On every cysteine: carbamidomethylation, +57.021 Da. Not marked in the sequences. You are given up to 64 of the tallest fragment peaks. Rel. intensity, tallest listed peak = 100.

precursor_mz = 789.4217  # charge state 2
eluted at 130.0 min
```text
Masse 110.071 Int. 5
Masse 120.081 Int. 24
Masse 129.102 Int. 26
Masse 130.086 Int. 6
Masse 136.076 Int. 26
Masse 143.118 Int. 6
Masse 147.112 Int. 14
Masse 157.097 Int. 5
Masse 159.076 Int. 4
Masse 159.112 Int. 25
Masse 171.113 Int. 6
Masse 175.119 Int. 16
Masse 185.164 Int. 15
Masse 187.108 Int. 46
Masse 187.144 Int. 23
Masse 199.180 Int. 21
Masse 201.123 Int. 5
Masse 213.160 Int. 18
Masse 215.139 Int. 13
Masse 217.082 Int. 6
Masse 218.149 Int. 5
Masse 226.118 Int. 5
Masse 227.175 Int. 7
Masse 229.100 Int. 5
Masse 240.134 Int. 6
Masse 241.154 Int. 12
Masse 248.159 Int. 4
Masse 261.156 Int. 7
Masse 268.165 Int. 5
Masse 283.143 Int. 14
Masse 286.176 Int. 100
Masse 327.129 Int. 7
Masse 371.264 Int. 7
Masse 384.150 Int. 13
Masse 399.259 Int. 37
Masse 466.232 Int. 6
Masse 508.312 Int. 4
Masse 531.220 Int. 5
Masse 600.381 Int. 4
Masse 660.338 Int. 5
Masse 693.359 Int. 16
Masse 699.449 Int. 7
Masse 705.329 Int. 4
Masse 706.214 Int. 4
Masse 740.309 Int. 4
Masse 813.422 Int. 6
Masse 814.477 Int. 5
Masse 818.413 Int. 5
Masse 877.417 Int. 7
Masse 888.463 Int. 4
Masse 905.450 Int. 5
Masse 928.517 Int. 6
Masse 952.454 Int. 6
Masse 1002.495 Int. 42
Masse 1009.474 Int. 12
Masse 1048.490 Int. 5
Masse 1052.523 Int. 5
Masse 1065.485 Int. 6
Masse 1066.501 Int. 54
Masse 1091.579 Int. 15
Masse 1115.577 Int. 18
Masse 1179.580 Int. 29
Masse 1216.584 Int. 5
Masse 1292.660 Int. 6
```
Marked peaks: 147.112 [y1 +K], 218.149 [y2 +A], 466.232 [y4 +TM[+15.9949]], 693.359 [y7 +GGL], 952.454 [y9 +GW[+15.9949]], 1009.474 [y10 +G], 1066.501 [y11 +G], 1179.580 [y12 +I], 1292.660 [y13 +I], 187.108 [b2 +SV], 286.176 [b3 +V], 399.259 [b4 +I], 129.102 [y1-H2O], 130.086 [y1-NH3], 201.123 [y2-NH3], 877.417 [y8-H2O], 1002.495 [y11-CH4SO], 1048.490 [y11-H2O], 1115.577 [y12-CH4SO], 268.165 [b3-H2O], 159.112 [a2], 371.264 [a4], 143.118 [int. IG-CO], 171.113 [int. IG], 185.164 [int. VI-CO], 187.144 [int. LT-CO], 199.180 [int. II-CO], 213.160 [int. VI], 215.139 [int. LT], 227.175 [int. II]
ID: SVVIIGGGW[+15.9949]GGLTM[+15.9949]AK (0.75)
Measured neutral mass: 1576.829 Da

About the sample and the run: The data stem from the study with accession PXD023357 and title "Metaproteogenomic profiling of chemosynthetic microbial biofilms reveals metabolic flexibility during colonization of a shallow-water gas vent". The sample: organism: microbial mat metagenome (Epsilon- and Gammaproteobacteria); material: filamentous microbial biofilm; setting: shallow-water marine gas vent, about 3 m depth; extract: total protein, Laemmli buffer and urea, in-gel trypsin digest; method: label-free nanoLC-MS/MS, C18, Q Exactive HF, data-dependent acquisition. Proteins were subjected to digestion with trypsin.